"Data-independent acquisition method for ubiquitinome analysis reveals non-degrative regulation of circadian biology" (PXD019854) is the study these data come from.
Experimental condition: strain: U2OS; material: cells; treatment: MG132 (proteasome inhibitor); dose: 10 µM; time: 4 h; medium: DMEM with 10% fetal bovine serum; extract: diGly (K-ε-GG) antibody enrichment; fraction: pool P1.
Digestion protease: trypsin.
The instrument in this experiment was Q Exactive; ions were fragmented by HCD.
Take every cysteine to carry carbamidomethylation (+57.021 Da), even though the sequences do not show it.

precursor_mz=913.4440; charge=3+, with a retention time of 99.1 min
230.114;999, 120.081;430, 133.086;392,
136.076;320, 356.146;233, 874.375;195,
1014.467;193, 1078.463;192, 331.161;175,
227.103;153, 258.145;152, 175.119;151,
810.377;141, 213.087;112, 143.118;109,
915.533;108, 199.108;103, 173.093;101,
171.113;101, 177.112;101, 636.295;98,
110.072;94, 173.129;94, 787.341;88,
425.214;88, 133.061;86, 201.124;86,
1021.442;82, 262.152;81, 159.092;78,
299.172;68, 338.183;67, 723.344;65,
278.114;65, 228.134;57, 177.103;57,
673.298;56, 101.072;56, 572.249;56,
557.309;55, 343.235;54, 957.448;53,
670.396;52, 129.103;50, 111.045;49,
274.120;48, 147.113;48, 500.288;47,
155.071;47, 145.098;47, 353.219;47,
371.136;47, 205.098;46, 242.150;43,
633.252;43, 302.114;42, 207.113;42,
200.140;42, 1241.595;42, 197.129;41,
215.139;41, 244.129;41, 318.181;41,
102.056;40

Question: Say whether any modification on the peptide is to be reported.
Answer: Yes, oxidation on M22.

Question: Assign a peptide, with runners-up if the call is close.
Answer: SLGLFGLQVPEEYGGLGFSNTM[Oxidation]YSR, 99%

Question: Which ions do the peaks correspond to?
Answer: 101.072 = imm. Q, 102.056 = imm. E, 120.081 = imm. F, 136.076 = imm. Y, 173.129 = a2+, 175.119 = y1+, 201.124 = b2+, 228.134 = internal GGL, 258.145 = b3+, 262.152 = y2+, 278.114 = y4-NH3++, 299.172 = internal GLQ, 318.181 = internal GLF, 353.219 = b4-H2O+, 356.146 = internal PEE, 425.214 = y3+, 500.288 = b5-H2O+, 557.309 = b6-H2O+, 572.249 = y4+, 633.252 = internal PEEYGG, 670.396 = b7-H2O+, 673.298 = y5+, 723.344 = y6-CH4SO+, 787.341 = y6+, 810.377 = y7-CH4SO+, 874.375 = y7+, 915.533 = b9+, 957.448 = y8-CH4SO+, 1014.467 = y9-CH4SO+, 1021.442 = y8+, 1078.463 = y9+, 1241.595 = y12-CH4SO+

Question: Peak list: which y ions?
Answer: y1, y2, y3, y4, y5, y6, y7, y8 and y9.

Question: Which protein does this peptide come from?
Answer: Complex I assembly factor ACAD9, mitochondrial (ACAD9, Q9H845), residues 103 to 127.